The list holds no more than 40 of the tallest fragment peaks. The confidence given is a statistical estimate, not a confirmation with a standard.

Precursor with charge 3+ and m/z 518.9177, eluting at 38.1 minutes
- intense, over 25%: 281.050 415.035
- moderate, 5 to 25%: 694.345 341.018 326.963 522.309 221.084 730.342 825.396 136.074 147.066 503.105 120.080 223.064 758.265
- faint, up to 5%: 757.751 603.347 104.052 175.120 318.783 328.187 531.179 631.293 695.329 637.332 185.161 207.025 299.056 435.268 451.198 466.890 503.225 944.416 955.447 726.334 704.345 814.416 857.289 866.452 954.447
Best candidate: IVDLC(cam)EMGDSFIR 90%
Formula: C66H107N17O22S2; Monoisotopic mass: 1553.7218 Da; Precursor mass error: +6.1 ppm; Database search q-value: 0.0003; Order not shown by the fragments: I1-D3, L4-C5, F11-I12
Fragment ions: 175.120 is y1; 435.268 is y3; 522.309 is y4; 637.332 is y5; 694.345 is y6; 825.396 is y7; 954.447 is y8; 328.187 is b3; 730.342 is b6; 185.161 is a2; 104.052 is imm(M); 120.080 is imm(F)

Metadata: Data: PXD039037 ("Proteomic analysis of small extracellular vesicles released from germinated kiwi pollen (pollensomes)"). The sample was prepared from Actinidia chinensis. The peptides come from proteins digested with trypsin. Acquisition was done on TripleTOF 6600.